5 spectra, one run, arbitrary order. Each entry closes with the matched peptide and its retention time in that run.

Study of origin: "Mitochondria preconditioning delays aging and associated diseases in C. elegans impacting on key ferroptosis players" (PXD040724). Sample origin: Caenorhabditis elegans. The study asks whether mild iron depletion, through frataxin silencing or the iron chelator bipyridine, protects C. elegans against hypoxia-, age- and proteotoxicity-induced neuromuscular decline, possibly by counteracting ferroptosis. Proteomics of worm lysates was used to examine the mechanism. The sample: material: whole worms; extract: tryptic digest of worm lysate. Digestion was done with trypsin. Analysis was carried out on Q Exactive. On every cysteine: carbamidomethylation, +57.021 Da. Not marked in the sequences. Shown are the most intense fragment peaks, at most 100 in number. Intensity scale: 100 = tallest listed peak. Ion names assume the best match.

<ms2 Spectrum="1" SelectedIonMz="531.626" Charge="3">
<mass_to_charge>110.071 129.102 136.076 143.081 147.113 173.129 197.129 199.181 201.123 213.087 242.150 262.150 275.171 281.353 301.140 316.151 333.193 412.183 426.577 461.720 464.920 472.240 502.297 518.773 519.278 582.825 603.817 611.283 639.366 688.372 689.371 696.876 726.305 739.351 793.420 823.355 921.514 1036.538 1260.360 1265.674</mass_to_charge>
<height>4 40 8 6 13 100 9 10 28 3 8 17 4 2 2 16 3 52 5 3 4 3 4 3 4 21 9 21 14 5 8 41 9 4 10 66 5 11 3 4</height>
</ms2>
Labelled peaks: 129.102 -> y1-H2O, 136.076 -> immonium Y, 147.113 -> y1, 173.129 -> a2, 201.123 -> b2, 242.150 -> internal LGA, 275.171 -> y3, 316.151 -> b3, 426.577 -> y11^3+, 464.920 -> y12^3+, 472.240 -> internal DLKD, 502.297 -> y5, 518.773 -> y9^2+, 519.278 -> y9^2+ iso1, 582.825 -> y10^2+, 639.366 -> y11^2+, 688.372 -> b12^2+, 696.876 -> y12^2+, 793.420 -> y7, 921.514 -> y8, 1036.538 -> y9
Best candidate: SIDLKDKYQNLGAK, probability 99%
Recorded at 49.1 min

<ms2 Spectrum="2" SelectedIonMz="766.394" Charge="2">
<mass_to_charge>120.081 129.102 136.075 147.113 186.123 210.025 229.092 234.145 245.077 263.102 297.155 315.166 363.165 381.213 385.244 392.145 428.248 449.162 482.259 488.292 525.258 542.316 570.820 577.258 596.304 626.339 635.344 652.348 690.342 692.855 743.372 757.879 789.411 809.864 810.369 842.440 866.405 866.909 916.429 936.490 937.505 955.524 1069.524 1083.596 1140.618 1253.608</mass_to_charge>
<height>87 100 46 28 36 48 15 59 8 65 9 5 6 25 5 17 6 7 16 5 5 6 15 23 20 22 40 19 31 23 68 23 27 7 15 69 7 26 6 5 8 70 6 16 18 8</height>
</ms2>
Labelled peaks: 120.081 -> immonium F, 129.102 -> y1-H2O, 147.113 -> y1, 186.123 -> internal GK, 234.145 -> y2, 245.077 -> internal DE, 263.102 -> b2, 297.155 -> internal EGK-H2O, 315.166 -> internal EGK, 363.165 -> internal FNT, 381.213 -> y3, 392.145 -> b3, 428.248 -> internal EGKL, 449.162 -> b4, 482.259 -> y4, 542.316 -> y9^2+, 570.820 -> y10^2+, 577.258 -> b5, 596.304 -> y5, 626.339 -> y11-H2O^2+, 635.344 -> y11^2+, 690.342 -> b6, 692.855 -> y12^2+, 743.372 -> y6, 757.879 -> precursor-NH3^2+, 789.411 -> b7, 842.440 -> y7, 936.490 -> b8, 937.505 -> y8-H2O, 955.524 -> y8
Best candidate: FDEGKLVFNTFSK, probability 99%
Recorded at 100.6 min

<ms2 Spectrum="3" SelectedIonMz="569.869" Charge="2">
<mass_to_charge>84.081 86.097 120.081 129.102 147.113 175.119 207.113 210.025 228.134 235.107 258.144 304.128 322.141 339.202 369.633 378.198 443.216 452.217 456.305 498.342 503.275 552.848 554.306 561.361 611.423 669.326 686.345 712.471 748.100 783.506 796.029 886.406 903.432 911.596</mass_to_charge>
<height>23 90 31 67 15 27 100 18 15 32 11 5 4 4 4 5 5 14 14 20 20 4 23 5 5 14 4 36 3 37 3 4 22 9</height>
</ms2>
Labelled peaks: 84.081 -> immonium K-NH3, 86.097 -> immonium L/I, 175.119 -> y1, 228.134 -> b2, 339.202 -> b3-NH3, 456.305 -> y8^2+, 498.342 -> y4, 561.361 -> precursor-NH3^2+, 611.423 -> y5, 712.471 -> y6, 783.506 -> y7, 911.596 -> y8
Best candidate: LNKATLPLLR, probability 99%
Probable second peptide in the scan: SFSFDHLER/2 at m/z 569.27, with 235.107 -> b2, 322.141 -> b3, 554.306 -> y4, 669.326 -> y5, 903.432 -> y7
Recorded at 66.6 min

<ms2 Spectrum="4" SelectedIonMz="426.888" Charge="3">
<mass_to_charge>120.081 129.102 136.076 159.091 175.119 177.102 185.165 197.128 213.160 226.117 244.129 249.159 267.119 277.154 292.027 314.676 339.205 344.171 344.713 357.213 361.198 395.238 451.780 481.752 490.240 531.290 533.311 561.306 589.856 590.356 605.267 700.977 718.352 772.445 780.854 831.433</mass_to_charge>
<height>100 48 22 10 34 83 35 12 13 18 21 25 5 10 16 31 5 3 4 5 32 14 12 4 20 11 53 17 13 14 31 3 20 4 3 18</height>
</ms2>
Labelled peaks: 120.081 -> immonium F, 159.091 -> immonium W, 175.119 -> y1, 177.102 -> a2, 244.129 -> internal DK, 344.171 -> y2-NH3, 357.213 -> internal DKI, 361.198 -> y2, 490.240 -> y3, 533.311 -> a5, 561.306 -> b5, 605.267 -> y4, 718.352 -> y5, 831.433 -> y6
Best candidate: GFDKIIDEWR, probability 99%
Recorded at 104.3 min

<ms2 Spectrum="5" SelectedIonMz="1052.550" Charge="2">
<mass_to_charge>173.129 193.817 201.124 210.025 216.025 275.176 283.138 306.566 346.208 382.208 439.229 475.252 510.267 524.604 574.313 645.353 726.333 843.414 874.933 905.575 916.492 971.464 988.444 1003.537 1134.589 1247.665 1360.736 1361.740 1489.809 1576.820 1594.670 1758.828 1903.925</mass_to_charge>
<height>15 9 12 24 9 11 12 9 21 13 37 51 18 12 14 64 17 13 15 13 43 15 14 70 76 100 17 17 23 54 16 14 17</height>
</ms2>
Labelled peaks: 173.129 -> a2, 201.124 -> b2, 275.176 -> y2, 346.208 -> y3, 382.208 -> b5-H2O, 439.229 -> b6-H2O, 475.252 -> y4, 510.267 -> b7-H2O, 574.313 -> y5, 645.353 -> y6, 726.333 -> b9-H2O, 916.492 -> y9, 1003.537 -> y10, 1134.589 -> y11, 1247.665 -> y12, 1360.736 -> y13, 1361.740 -> y13 iso1, 1489.809 -> y14, 1576.820 -> y15
Best candidate: TVAGAGASEILMSSAIAVEAQK, probability 99%
Recorded at 134.3 min